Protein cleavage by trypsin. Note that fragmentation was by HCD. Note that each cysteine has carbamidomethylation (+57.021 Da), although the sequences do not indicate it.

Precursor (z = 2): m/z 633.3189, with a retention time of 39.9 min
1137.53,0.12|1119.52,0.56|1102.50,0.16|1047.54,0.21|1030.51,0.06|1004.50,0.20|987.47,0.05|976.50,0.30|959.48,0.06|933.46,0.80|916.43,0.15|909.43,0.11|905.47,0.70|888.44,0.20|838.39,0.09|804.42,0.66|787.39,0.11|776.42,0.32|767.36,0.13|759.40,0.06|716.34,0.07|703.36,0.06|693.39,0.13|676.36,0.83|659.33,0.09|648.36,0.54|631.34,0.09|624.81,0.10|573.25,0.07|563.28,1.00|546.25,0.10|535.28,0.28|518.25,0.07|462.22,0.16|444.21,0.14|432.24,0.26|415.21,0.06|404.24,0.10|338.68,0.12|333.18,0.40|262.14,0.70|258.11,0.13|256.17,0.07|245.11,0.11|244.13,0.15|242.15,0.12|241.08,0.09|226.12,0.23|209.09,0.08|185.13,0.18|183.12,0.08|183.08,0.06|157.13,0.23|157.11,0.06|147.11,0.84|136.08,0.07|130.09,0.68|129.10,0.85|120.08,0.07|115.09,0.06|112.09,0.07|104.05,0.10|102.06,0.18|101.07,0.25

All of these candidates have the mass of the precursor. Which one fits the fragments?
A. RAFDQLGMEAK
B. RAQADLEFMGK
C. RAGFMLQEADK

Result: C, RAGFMLQEADK. In terms of matched b and y ions, the counts are 2 for A, 2 for B and 13 for C.

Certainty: confident, 99%
Assigned peaks:
101.07: Imm-Q
102.06: Imm-E
104.05: Imm-M
112.09: Imm-R-NH3
120.08: Imm-F
129.10: y_1-H2O
130.09: y_1-NH3
147.11: y_1
242.15: internal LQ
244.13: y_2-H2O
245.11: y_2-NH3
258.11: internal QE
262.14: y_2
333.18: y_3
338.68: b_6++
404.24: a_4
415.21: b_4-NH3
432.24: b_4
444.21: y_4-H2O
462.22: y_4
535.28: a_5
546.25: b_5-NH3
563.28: b_5
573.25: y_5-NH3
624.81: precursor-NH3++
648.36: a_6
659.33: b_6-NH3
676.36: b_6
703.36: y_6
776.42: a_7
787.39: b_7-NH3
804.42: b_7
905.47: a_8
916.43: b_8-NH3
933.46: b_8
976.50: a_9
987.47: b_9-NH3
1004.50: b_9
1102.50: b_10-NH3
1119.52: b_10